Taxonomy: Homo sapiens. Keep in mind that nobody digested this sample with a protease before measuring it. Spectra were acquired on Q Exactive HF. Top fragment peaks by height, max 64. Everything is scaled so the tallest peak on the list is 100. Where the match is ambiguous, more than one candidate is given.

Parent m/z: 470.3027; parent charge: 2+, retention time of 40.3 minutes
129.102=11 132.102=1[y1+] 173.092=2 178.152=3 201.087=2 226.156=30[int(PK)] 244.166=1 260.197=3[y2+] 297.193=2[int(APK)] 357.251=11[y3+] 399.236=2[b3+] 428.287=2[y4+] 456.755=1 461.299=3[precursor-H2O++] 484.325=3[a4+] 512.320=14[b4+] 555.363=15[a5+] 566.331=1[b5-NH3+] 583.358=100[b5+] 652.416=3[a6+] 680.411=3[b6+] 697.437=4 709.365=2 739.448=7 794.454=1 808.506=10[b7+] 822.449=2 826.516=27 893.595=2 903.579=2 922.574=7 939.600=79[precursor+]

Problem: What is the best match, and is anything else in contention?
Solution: REIIAPKI - 0.99